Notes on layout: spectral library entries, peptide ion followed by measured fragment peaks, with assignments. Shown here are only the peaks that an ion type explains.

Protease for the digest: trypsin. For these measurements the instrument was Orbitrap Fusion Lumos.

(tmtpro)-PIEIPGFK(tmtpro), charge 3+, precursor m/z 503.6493
	644.392 (rel. int. 999) [b3]
	655.408 (rel. int. 502) [y3]
	451.319 (rel. int. 304) [y1]
	752.460 (rel. int. 300) [y4]
	515.350 (rel. int. 294) [b2]
	376.734 (rel. int. 264) [y4(2+)]
	598.387 (rel. int. 201) [y2]
	757.476 (rel. int. 170) [b4]
	616.396 (rel. int. 147) [a3]
	155.081 (rel. int. 117) [internal PG]
	305.214 (rel. int. 115) [tag ion]
	487.355 (rel. int. 95) [a2]
	729.482 (rel. int. 69) [a4]
	120.080 (rel. int. 47) [F immonium]
	302.149 (rel. int. 22) [internal PGF]
	299.697 (rel. int. 18) [y2(2+)]
	374.272 (rel. int. 17) [a1]
	433.275 (rel. int. 11) [y5(2+)]
	402.267 (rel. int. 10) [b1]
Conf.: 0.99

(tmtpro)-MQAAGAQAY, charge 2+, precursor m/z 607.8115
	635.351 (rel. int. 999) [b3]
	763.409 (rel. int. 993) [b5]
	564.313 (rel. int. 681) [b2]
	834.445 (rel. int. 460) [b6]
	706.387 (rel. int. 421) [b4]
	136.076 (rel. int. 386) [Y immonium]
	436.255 (rel. int. 247) [b1]
	200.103 (rel. int. 227) [internal AAG]
	182.081 (rel. int. 226) [y1]
	962.507 (rel. int. 178) [b7]
	305.215 (rel. int. 173) [tag ion]
	678.391 (rel. int. 135) [a4]
	806.454 (rel. int. 134) [a6]
	363.168 (rel. int. 105) [y3-H2O]
	253.118 (rel. int. 94) [y2]
Conf.: 0.99